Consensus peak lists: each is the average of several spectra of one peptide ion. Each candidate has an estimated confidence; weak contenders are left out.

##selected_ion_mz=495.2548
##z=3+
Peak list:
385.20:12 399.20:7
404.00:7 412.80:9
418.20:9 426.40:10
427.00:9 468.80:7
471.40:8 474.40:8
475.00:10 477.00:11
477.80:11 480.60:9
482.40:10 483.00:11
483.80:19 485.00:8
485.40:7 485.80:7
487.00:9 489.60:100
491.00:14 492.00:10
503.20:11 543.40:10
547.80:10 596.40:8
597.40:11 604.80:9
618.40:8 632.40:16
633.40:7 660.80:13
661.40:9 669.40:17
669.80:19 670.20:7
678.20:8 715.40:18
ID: RLETTNHELNEK (near certain)
Modified residues: none; Formula: C61H102N20O23; Calculated monoisotopic mass: 1482.7427 Da; Explained intensity: 45%; Cleavages seen: 7 of 11; Residues the ladder does not order: R1-E3, T4-N6
Annotated peaks: y4 (503.20), y5 (632.40), y6 2+ (385.20), y9 2+ (543.40), b3 (399.20), b6 (715.40), b7 2+ (427.00), b9 2+ (547.80), b10 2+ (604.80), b11 2+ (669.40), p-H2O 3+ (489.60), y5 iso1 (633.40)

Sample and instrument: The sample derives from Danio rerio. How were the ions fragmented? By CID. Low-resolution MS/MS; allow 0.5 m/z on fragment masses.